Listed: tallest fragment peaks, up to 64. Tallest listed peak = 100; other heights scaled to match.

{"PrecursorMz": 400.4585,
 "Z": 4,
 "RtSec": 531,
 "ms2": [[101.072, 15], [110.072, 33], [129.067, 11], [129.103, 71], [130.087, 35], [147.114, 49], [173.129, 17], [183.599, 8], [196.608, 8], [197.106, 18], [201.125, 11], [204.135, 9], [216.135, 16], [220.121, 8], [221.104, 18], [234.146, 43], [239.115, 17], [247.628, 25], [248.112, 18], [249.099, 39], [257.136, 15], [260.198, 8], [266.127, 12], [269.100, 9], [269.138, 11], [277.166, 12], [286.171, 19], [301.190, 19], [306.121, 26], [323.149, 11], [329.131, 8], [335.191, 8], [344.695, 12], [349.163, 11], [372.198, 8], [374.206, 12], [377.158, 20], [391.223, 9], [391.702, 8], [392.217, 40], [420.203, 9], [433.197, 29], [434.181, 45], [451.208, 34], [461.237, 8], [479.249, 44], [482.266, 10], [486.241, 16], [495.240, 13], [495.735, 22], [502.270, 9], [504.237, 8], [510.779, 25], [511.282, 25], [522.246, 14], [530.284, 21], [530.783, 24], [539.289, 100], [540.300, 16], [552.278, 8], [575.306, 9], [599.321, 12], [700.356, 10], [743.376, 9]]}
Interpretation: QHGAGAGGTRNISGTSK (0.99)
Mass error: +8.0 ppm; Bonds covered: 11 of 16; From protein: 5-aminolevulinate synthase, non-specific, mitochondrial (ALAS1, P13196); Protein's organism: Homo sapiens; Measured neutral mass: 1597.805 Da
Peak assignments: 539.289: y11++; 129.103: y1-H2O+; 147.114: y1+; 434.181: b5-NH3+; 479.249: y5+; 234.146: y2+; 392.217: y4+; 249.099: b2-NH3+; 130.087: y1-NH3+; 451.208: b5+; 110.072: H immonium; 433.197: b5-H2O+; 306.121: b3-NH3+; 511.282: y10++ isotope; 510.779: y10++; 530.783: y11-H2O++ isotope; 495.735: b11-NH3++; 530.284: y11-H2O++; 377.158: b4-NH3+; 173.129: internal IS-CO; 216.135: y2-H2O+; 101.072: a1+; 522.246: b6+; 495.240: b11-H2O++; 374.206: y4-H2O+; 266.127: b2+; 323.149: b3+; 129.067: internal GA; 201.125: internal IS; 482.266: y9++; 502.270: y10-NH3++; 575.306: y6-NH3+; 335.191: y3+; 552.278: b12-NH3++; 372.198: internal TRN; 461.237: y5-H2O+

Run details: The sample was sourced from Homo sapiens. The digest was prepared with trypsin. Peptide fragmentation: HCD.